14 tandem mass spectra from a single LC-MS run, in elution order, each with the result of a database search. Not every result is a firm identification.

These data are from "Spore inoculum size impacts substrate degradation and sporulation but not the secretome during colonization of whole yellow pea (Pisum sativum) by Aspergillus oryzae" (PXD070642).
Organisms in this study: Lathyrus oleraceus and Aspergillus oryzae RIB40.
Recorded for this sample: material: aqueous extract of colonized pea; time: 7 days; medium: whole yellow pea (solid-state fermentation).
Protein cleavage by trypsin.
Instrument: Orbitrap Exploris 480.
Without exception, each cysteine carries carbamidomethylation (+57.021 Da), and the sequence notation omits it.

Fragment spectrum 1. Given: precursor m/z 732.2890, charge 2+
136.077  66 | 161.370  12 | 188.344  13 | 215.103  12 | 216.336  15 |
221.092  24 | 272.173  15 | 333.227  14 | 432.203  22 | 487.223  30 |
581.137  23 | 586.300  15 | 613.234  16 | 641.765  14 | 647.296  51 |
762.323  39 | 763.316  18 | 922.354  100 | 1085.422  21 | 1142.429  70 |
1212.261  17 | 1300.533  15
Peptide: YGTGYCDSQCPR [almost certain, 99%]
Fragment ions:
272.173  y2
432.203  y3
647.296  y5
762.323  y6
922.354  y7
1085.422  y8
1142.429  y9
221.092  b2
613.234  y10-H2O^2
136.077  immonium Y

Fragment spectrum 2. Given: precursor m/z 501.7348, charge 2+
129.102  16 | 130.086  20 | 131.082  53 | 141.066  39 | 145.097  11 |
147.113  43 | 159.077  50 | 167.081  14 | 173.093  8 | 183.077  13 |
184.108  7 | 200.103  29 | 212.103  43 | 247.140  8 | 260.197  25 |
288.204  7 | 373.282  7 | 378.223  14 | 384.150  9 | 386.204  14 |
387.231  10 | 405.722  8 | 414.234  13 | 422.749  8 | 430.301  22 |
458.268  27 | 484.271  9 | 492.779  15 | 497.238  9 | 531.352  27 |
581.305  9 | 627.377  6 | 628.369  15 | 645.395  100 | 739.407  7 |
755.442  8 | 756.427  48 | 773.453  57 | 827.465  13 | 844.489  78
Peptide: SGNYSYGVR [about even, 60%]
Fragment ions:
581.305  y5
Likely co-fragmented peptide: GTAQNTGLIK (2+, m/z 501.78): y1 147.113, b2 159.077, y2 260.197, y3 373.282, y4 430.301, y5 531.352, y6 645.395, y7 773.453, y8 844.489

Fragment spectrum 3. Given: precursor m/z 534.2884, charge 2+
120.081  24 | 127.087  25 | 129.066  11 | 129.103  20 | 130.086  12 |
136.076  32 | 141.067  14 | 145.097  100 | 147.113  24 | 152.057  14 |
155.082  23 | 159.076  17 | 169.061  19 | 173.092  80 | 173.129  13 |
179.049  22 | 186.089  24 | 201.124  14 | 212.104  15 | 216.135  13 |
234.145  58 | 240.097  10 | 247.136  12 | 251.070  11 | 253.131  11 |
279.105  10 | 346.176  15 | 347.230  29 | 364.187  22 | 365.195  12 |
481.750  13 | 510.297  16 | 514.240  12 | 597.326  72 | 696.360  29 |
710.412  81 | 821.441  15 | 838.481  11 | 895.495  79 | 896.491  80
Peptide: ATGQLSYISK [almost certain, 99%]
Fragment ions:
147.113  y1
234.145  y2
347.230  y3
510.297  y4
597.326  y5
710.412  y6
895.495  y8
173.092  b2
129.103  y1-H2O
130.086  y1-NH3
216.135  y2-H2O
821.441  y7-NH3
155.082  b2-H2O
212.104  b3-H2O
145.097  a2
141.067  internal TG-H2O
159.076  internal TG
173.129  internal LS-CO
186.089  internal GQ
201.124  internal LS
346.176  internal LSY-H2O
364.187  internal LSY
136.076  immonium Y
896.491  y8 iso1

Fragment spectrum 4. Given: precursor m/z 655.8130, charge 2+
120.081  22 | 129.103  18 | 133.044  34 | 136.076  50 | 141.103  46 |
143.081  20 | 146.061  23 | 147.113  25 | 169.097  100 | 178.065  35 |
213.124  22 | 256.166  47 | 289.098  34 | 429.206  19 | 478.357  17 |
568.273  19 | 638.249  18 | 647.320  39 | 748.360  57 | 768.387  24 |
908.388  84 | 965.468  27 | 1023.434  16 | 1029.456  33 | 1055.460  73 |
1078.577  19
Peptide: AAIFCTSGEQAR [highly likely, 90%]
Fragment ions:
647.320  y6
748.360  y7
908.388  y8
1055.460  y9
143.081  b2
256.166  b3
120.081  immonium F
133.044  immonium C(cam)

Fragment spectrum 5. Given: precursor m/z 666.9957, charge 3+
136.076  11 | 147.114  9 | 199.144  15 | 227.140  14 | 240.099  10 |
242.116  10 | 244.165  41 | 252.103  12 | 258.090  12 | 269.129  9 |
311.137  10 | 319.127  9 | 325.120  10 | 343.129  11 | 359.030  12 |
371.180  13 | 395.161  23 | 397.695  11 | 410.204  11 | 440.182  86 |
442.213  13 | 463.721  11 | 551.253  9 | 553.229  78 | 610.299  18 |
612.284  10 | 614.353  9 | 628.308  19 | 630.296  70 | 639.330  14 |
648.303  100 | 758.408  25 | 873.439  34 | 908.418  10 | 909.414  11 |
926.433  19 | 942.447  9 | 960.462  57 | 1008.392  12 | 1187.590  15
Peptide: QQAVSNPSGGLSDGSGLAEPK [highly likely, 90%]
Fragment ions:
147.114  y1
244.165  y2
614.353  y6
758.408  y8
873.439  y9
960.462  y10
1187.590  y13
628.308  b6
926.433  b10
227.140  y2-NH3
942.447  y10-H2O
240.099  b2-NH3
311.137  b3-NH3
410.204  b4-NH3
610.299  b6-H2O
908.418  b10-H2O
909.414  b10-NH3
242.116  internal PSG

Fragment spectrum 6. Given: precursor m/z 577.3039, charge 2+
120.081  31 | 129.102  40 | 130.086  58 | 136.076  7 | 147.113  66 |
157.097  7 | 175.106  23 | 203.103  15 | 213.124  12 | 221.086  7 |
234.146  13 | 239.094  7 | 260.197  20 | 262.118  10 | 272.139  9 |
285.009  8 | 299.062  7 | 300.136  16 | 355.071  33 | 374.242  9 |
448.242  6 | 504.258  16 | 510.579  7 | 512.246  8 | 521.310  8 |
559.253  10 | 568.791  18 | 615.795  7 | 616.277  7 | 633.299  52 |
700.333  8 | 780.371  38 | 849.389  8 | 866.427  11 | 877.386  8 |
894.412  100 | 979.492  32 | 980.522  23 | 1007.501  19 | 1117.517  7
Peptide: RAFEEFNIK [almost certain, 99%]
Fragment ions:
147.113  y1
260.197  y2
374.242  y3
521.310  y4
504.258  b4
633.299  b5
780.371  b6
894.412  b7
1007.501  b8
129.102  y1-H2O
130.086  y1-NH3
979.492  y8-H2O
616.277  b5-NH3
877.386  b7-NH3
568.791  p-NH3^2
262.118  internal FN
120.081  immonium F

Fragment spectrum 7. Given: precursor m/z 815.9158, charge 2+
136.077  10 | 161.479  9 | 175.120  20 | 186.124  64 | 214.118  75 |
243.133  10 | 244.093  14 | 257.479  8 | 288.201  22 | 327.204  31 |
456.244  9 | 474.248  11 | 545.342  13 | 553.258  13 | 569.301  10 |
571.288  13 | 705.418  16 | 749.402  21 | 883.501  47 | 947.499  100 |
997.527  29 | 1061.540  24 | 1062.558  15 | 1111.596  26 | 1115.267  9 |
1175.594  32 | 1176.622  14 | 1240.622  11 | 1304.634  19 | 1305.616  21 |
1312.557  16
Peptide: NVLENNPTGM(+15.99)ASVLR [almost certain, 99%]
Fragment ions:
175.120  y1
288.201  y2
545.342  y5
749.402  y7
947.499  y9
474.248  y9^2
1061.540  y10
1175.594  y11
1304.634  y12
214.118  b2
327.204  b3
456.244  b4
883.501  y9-CH4SO
1240.622  y12-CH4SO
553.258  b5-NH3
186.124  a2
243.133  internal LE
244.093  internal EN

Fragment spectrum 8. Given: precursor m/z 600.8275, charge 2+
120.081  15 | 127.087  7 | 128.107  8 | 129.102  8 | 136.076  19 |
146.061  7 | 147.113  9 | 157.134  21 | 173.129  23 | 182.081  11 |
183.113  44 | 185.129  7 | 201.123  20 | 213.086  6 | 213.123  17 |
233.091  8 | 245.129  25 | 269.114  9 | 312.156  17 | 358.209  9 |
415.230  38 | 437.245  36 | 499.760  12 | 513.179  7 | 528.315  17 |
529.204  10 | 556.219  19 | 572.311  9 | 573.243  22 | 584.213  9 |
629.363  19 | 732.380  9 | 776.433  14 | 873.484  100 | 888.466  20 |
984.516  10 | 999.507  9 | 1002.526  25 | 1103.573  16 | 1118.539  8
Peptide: ALQGVDELVEK [highly likely, 90%]
Fragment ions:
147.113  y1
732.380  y6
888.466  y8
185.129  b2
129.102  y1-H2O
999.507  y9-NH3
499.760  y9-H2O^2
157.134  a2
Likely co-fragmented peptide: VTEPFTIGPNK (2+, m/z 601.82): b2 201.123, y3 358.209, y4 415.230, y5 528.315, y6 629.363, y7 776.433, y8 873.484, y9 1002.526, y10 1103.573

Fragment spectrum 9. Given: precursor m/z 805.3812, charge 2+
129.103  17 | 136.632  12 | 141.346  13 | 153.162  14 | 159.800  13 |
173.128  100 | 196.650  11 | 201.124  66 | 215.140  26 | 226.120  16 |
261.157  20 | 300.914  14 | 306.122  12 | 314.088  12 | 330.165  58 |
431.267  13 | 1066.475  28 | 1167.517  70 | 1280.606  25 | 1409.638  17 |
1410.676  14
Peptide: SIELTDEDFEAVNK [highly likely, 90%]
Fragment ions:
261.157  y2
431.267  y4
1066.475  y9
1167.517  y10
1280.606  y11
1409.638  y12
201.124  b2
330.165  b3
129.103  y1-H2O
173.128  a2
215.140  internal LT

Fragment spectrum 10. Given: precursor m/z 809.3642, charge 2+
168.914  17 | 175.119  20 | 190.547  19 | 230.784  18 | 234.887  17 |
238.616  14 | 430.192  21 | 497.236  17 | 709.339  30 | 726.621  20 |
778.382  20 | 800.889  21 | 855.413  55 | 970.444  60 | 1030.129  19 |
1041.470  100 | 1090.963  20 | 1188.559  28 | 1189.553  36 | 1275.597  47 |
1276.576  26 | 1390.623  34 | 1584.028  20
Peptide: AGVDSFADFNQQYR [almost certain, 99%]
Fragment ions:
175.119  y1
855.413  y6
970.444  y7
1041.470  y8
1188.559  y9
1275.597  y10
1390.623  y11
430.192  b5
1189.553  y9 iso1

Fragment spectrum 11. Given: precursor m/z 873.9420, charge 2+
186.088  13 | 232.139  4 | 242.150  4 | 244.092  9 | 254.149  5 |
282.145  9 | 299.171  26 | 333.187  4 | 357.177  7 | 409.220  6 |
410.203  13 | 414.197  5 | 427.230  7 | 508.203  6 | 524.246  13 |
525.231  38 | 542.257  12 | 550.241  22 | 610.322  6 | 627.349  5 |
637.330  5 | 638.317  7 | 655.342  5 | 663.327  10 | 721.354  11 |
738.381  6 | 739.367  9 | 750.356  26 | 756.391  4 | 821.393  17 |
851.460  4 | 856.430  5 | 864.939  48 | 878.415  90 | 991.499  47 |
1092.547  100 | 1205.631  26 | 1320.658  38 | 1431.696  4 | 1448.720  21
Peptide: QGLQDITLGASIGCTGR [almost certain, 99%]
Fragment ions:
232.139  y2
333.187  y3
550.241  y5
663.327  y6
750.356  y7
821.393  y8
878.415  y9
991.499  y10
1092.547  y11
1205.631  y12
1320.658  y13
1448.720  y14
186.088  b2
299.171  b3
427.230  b4
542.257  b5
655.342  b6
756.391  b7
1431.696  y14-NH3
282.145  b3-NH3
409.220  b4-H2O
410.203  b4-NH3
524.246  b5-H2O
525.231  b5-NH3
637.330  b6-H2O
638.317  b6-NH3
738.381  b7-H2O
739.367  b7-NH3
851.460  b8-H2O
627.349  a6
864.939  p-H2O^2
242.150  internal LQ
244.092  internal QD
357.177  internal LQD
414.197  internal GLQD

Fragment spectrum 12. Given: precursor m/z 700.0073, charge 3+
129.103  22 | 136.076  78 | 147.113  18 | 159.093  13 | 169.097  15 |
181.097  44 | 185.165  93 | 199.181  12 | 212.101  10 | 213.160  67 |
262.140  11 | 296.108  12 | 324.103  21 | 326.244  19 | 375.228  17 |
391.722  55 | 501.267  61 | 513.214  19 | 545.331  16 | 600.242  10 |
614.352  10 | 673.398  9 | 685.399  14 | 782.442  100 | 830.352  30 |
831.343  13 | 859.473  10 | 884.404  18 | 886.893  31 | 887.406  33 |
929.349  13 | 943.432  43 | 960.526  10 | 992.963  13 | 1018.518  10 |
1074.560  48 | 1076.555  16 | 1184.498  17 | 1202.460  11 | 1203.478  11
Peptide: LVILSDWSHYTSEEYQK [highly likely, 90%]
Fragment ions:
147.113  y1
884.404  y7
830.352  y13^2
886.893  y14^2
943.432  y15^2
992.963  y16^2
213.160  b2
326.244  b3
129.103  y1-H2O
185.165  a2
136.076  immonium Y
159.093  immonium W
Likely co-fragmented peptide: DSPNWDVDSDALPAIPEGAK (3+, m/z 699.66): y5 501.267, b5 600.242, y6 614.352, y8 782.442, b11 1202.460

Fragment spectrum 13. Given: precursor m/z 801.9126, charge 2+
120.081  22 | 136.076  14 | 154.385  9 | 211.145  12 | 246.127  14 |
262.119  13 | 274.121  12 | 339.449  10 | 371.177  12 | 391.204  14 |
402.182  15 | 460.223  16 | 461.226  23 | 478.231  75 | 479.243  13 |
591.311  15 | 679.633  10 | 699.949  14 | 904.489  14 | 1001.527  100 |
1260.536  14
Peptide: CLQSIPTTLADDLR [highly likely, 90%]
Fragment ions:
904.489  y8
1001.527  y9
274.121  b2
402.182  b3
246.127  a2

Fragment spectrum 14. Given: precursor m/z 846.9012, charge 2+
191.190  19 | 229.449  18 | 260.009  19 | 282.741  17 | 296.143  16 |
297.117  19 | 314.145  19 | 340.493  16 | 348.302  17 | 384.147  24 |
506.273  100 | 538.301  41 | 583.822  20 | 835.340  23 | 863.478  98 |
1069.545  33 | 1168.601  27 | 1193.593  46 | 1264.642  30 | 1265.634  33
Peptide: DAGNAATNDPLFPFSR [highly likely, 90%]
Fragment ions:
506.273  y4
863.478  y7
1193.593  y10
1264.642  y11
314.145  internal AGNA